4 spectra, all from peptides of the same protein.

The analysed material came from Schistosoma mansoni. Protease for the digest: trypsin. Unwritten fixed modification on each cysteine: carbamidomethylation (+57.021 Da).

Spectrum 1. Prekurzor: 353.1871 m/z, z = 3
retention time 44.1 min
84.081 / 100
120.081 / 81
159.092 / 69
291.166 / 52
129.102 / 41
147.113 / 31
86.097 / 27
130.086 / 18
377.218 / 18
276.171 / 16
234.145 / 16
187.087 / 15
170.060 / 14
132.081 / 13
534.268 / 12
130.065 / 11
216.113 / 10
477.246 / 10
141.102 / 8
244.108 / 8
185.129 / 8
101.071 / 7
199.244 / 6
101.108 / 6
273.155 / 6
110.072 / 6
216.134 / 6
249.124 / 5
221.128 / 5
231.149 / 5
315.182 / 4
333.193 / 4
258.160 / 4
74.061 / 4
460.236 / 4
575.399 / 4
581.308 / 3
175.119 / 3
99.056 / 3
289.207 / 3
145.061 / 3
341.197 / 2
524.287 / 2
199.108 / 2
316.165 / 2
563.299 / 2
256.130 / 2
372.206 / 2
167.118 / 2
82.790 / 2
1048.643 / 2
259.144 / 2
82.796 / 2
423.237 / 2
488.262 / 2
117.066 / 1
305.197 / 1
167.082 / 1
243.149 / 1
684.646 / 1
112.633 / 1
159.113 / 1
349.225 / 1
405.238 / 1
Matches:
  KFTFGWGSK [firm, 99%]
Marked peaks: 147.113 y1, 74.061 y1++, 234.145 y2, 291.166 y3, 477.246 y4, 534.268 y5, 276.171 b2, 377.218 b3, 524.287 b4, 581.308 b5, 129.102 y1-H2O, 130.086 y1-NH3, 216.134 y2-H2O, 273.155 y3-H2O, 258.160 b2-H2O, 259.144 b2-NH3, 563.299 b5-H2O, 101.108 a1, 349.225 a3, 117.066 int GS-CO, 145.061 int GS, 216.113 int GW-CO, 221.128 int FT-CO, 244.108 int GW, 249.124 int FT, 84.081 imm K-NH3, 120.081 imm F, 159.092 imm W

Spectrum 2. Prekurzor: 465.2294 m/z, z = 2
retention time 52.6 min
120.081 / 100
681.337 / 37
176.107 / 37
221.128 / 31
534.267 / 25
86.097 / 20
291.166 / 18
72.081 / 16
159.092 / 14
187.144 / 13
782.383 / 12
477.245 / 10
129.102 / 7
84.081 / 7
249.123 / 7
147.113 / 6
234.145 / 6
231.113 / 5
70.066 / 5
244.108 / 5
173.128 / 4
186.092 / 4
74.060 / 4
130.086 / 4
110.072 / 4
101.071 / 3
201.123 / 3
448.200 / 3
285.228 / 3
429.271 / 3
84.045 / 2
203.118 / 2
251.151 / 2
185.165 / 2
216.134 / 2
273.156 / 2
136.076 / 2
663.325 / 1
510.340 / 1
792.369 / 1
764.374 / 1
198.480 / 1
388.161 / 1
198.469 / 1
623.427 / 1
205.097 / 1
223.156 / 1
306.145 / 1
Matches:
  FTFGWGSK [firm, 99%]
Marked peaks: 147.113 y1, 234.145 y2, 291.166 y3, 477.245 y4, 534.267 y5, 681.337 y6, 782.383 y7, 249.123 b2, 129.102 y1-H2O, 130.086 y1-NH3, 216.134 y2-H2O, 273.156 y3-H2O, 663.325 y6-H2O, 764.374 y7-H2O, 231.113 b2-H2O, 221.128 a2, 205.097 int FG, 244.108 int GW, 306.145 int TFG, 388.161 int GWGS, 448.200 int FGWG, 74.060 imm T, 84.081 imm K-NH3, 120.081 imm F, 159.092 imm W

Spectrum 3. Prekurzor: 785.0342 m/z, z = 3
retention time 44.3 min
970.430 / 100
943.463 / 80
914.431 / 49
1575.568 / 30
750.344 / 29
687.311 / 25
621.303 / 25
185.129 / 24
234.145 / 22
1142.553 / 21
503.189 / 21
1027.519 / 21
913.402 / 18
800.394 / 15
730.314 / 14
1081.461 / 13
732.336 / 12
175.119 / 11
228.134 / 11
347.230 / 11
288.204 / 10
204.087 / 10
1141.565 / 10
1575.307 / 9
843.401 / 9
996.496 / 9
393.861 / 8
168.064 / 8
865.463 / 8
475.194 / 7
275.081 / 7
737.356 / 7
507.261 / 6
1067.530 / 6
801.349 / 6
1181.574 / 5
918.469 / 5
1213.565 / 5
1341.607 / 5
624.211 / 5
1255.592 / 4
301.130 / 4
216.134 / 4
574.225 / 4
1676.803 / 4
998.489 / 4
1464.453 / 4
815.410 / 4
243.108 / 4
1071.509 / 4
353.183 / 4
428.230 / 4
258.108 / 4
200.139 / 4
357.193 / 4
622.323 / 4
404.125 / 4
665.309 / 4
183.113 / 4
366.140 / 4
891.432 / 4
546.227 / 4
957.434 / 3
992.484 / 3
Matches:
  LASDYHININNQGYENCISK [firm, 99%]
Marked peaks: 234.145 y2, 347.230 y3, 507.261 y4, 621.303 y5, 750.344 y6, 913.402 y7, 970.430 y8, 185.129 b2, 687.311 b6, 800.394 b7, 914.431 b8, 1027.519 b9, 1141.565 b10, 1255.592 b11, 216.134 y2-H2O, 732.336 y6-H2O, 1081.461 y9-NH3, 200.139 int IN-CO, 228.134 int IN, 243.108 int NQ, 275.081 int NC, 301.130 int YH, 404.125 int ENC, 475.194 int NCIS, 503.189 int SDYH

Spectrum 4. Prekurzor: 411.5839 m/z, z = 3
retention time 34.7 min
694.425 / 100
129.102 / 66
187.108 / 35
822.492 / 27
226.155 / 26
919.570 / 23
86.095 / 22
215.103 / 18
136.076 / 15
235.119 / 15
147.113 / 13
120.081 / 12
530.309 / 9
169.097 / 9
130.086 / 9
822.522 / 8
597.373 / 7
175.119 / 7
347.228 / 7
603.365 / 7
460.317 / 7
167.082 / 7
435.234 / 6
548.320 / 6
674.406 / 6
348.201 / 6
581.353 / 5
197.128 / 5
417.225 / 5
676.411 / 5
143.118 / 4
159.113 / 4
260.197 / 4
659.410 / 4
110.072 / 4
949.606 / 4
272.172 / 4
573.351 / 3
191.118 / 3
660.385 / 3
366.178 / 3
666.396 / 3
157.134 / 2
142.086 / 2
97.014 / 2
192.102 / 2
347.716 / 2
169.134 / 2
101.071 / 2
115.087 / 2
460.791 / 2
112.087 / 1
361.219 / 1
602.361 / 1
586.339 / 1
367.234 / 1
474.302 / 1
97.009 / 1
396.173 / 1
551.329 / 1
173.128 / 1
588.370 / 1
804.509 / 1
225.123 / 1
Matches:
  VDVPKPHISIK [firm, 99%]
Marked peaks: 147.113 y1, 260.197 y2, 347.228 y3, 460.317 y4, 597.373 y5, 694.425 y6, 347.716 y6++, 822.522 y7, 919.570 y8, 215.103 b2, 129.102 y1-H2O, 130.086 y1-NH3, 676.411 y6-H2O, 804.509 y7-H2O, 187.108 a2, 169.134 int VP-CO, 197.128 int VP, 226.155 int PK, 235.119 int PH, 348.201 int PHI, 435.234 int PHIS, 548.320 int PHISI, 573.351 int PKPHI, 660.385 int PKPHIS, 86.095 imm L/I, 110.072 imm H

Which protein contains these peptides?
Neuroblast differentiation-associated protein AHNAK (A0A913KUR9).

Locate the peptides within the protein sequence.
LASDYHININNQGYENCISK (211-230), KFTFGWGSK (440-448), FTFGWGSK (441-448), VDVPKPHISIK (637-647).

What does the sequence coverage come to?
40 of 1408 residues, which is 3%.